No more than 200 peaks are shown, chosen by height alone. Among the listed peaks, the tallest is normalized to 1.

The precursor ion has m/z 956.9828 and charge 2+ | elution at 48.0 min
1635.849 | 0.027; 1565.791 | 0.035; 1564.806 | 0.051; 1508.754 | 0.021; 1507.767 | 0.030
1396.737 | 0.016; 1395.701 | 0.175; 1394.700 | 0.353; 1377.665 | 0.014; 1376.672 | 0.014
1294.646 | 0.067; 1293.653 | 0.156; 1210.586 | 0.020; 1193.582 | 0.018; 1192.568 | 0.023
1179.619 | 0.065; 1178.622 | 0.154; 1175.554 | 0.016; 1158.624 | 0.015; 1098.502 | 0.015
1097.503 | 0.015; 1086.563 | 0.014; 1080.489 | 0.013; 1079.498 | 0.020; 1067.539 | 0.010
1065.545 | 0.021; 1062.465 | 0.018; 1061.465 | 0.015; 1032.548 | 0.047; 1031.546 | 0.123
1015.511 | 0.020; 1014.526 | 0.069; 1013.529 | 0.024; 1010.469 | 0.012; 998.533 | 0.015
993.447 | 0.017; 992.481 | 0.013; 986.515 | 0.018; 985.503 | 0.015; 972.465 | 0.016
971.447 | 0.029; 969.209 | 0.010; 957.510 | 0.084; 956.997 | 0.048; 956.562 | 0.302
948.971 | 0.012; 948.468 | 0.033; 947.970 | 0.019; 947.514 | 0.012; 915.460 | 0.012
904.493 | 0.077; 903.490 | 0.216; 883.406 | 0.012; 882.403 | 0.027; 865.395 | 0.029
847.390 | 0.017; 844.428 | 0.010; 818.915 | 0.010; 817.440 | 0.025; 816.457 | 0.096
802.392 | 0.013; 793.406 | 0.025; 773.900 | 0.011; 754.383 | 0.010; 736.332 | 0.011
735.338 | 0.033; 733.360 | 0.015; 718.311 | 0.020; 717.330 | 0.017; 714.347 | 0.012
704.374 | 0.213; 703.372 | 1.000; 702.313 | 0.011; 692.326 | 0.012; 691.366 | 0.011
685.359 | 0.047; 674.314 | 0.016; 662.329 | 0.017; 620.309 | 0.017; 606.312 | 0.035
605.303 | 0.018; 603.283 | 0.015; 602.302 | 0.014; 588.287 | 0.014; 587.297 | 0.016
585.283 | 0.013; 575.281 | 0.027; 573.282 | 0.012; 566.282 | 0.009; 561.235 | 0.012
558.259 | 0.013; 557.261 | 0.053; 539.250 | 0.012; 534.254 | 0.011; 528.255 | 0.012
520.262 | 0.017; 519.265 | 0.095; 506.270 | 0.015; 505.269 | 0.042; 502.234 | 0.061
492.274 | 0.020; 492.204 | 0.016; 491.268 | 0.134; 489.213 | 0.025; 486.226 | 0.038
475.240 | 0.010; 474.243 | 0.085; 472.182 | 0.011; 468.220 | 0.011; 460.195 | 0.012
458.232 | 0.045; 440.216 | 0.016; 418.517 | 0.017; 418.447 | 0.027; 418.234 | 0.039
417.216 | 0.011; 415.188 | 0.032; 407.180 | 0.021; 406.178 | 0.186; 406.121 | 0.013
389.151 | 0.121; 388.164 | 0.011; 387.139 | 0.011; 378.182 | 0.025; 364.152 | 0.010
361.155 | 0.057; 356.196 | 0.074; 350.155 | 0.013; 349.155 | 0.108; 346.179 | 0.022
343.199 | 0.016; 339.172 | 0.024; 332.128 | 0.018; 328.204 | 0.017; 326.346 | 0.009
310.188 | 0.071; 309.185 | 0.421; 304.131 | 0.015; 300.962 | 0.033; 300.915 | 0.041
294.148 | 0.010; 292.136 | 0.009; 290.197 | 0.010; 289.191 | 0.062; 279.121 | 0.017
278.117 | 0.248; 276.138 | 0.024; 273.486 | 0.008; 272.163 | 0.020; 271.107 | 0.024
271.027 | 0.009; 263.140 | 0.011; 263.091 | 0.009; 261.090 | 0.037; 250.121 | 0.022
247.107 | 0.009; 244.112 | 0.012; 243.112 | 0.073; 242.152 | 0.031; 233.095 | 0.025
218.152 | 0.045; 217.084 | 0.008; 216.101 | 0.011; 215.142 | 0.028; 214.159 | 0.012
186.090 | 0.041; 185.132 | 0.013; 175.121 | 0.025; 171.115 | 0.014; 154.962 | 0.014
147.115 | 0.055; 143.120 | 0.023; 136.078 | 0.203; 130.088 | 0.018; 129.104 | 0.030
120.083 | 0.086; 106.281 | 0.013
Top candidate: YNAGITDFQSIPTSEAAK (confidence 99%)
Calculated monoisotopic mass: 1911.9214 Da | Precursor error: +15.5 ppm | Bond coverage: 16 of 17 | Measured neutral mass: 1911.951 Da | Order not fixed by the main ion series: Y1-N2
Peak labels:
120.083,F immonium
129.104,y1-H2O
130.088,y1-NH3
136.078,Y immonium
143.120,int GI-CO
147.115,y1
171.115,int GI
186.090,int NA
215.142,int IT
216.101,int QS
217.084,int TD
218.152,y2
242.152,int AGI
243.112,int NAG
250.121,a2
261.090,b2-NH3
272.163,y3-NH3
276.138,int FQ
278.117,b2
279.121,b2 iso1
289.191,y3
290.197,y3 iso1
332.128,b3-NH3
349.155,b3
350.155,b3 iso1
356.196,int NAGI
364.152,int TDF
378.182,a4
388.164,b4-H2O
389.151,b4-NH3
406.178,b4
407.180,b4 iso1
415.188,int PTSE
418.234,y4
486.226,int PTSEA
491.268,a5
492.274,a5 iso1
502.234,b5-NH3
505.269,y5
506.270,y5 iso1
519.265,b5
557.261,int PTSEAA
558.259,int PTSEAA iso1
602.302,b6-H2O
603.283,b6-NH3
606.312,y6
620.309,b6
685.359,y7-H2O
703.372,y7
704.374,y7 iso1
717.330,b7-H2O
718.311,b7-NH3
735.338,b7
773.900,y15-H2O 2+
816.457,y8
882.403,b8
883.406,b8 iso1
903.490,y9
904.493,y9 iso1
947.970,prec-H2O 2+
948.468,prec-NH3 2+
948.971,prec-NH3 2+ iso1
993.447,b9-NH3
1010.469,b9
1013.529,y10-H2O
1014.526,y10-NH3
1031.546,y10
1032.548,y10 iso1
1079.498,b10-H2O
1097.503,b10
1098.502,b10 iso1
1178.622,y11
1179.619,y11 iso1
1192.568,b11-H2O
1210.586,b11
1293.653,y12
1294.646,y12 iso1
1376.672,y13-H2O
1377.665,y13-H2O iso1
1394.700,y13
1395.701,y13 iso1
1507.767,y14
1564.806,y15
1635.849,y16

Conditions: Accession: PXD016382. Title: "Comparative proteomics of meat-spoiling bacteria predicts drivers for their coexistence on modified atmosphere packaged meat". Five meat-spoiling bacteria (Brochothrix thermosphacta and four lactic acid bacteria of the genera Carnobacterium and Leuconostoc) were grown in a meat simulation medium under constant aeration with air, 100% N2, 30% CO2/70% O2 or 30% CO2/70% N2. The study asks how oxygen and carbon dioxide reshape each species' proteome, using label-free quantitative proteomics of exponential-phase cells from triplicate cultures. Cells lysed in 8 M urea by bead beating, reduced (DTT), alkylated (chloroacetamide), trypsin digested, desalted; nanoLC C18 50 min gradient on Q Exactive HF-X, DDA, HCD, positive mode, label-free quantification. Recorded for this sample: material: bacterial cells; medium: meat simulation medium; time: exponential growth phase. Protease: trypsin. Acquired on Q Exactive HF-X with HCD.